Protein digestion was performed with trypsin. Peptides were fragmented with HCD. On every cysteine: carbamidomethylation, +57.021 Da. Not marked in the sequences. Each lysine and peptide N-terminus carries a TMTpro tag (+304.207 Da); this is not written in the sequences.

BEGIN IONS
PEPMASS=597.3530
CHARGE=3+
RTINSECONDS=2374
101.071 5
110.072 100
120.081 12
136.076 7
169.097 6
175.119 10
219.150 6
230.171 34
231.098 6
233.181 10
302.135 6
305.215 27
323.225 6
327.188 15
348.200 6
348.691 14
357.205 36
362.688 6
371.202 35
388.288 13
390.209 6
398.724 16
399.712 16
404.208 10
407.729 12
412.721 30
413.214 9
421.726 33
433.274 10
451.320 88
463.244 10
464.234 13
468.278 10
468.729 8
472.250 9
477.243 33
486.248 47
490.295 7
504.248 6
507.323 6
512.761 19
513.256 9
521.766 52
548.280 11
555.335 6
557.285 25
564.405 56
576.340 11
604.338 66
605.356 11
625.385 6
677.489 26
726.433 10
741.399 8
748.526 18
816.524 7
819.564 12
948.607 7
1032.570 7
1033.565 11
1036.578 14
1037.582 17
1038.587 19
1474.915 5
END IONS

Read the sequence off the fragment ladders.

Neutral precursor mass: 1789.037 Da, from m/z 597.3530 at charge 3+.

Take water plus a proton (19.018) as the start and read the y series from the C-terminus:
y1 451.320: +432.302 = K(+304.21)
y2 564.405: +113.085 = L/I
y3 677.489: +113.084 = L/I
y4 748.526: +71.037 = A
y5 819.564: +71.038 = A
y6 948.607: +129.043 = E
Subtract the last y ion from the whole peptide (MH+): 841.44 = a gap of unknown composition

From a start of one proton (1.007), the b ions read from the N-terminal end:
b1 433.274: +432.267 = Q with the terminal +304.21
b2 490.295: +57.021 = G
b3 604.338: +114.043 = N
b4 741.399: +137.061 = H

Joining the ladders at b 741.399 and y 948.607: 101.05 = T

matched_peptide = QGNHTEAALLK; calculated_mass = 1789.034 Da. The steps do not tell L from I, so the letters chosen there are not shown by the ladders.

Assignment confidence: very high
Fragment assignments:
Q immonium 101.071
H immonium 110.072
TE internal 231.098
TEA internal 302.135
cleaved tag 305.215
b4-NH3++ 362.688
b4++ 371.202
b5-H2O++ 412.721
b5-NH3++ 413.214
b5++ 421.726
b1 433.274
y1 451.320
b6-H2O++ 477.243
b6++ 486.248
b2 490.295
b7-H2O++ 512.761
b7-NH3++ 513.256
b7++ 521.766
b8-H2O++ 548.280
b8++ 557.285
y2 564.405
a3 576.340
b3 604.338
y3 677.489
b4 741.399
y4 748.526
y5 819.564
y6 948.607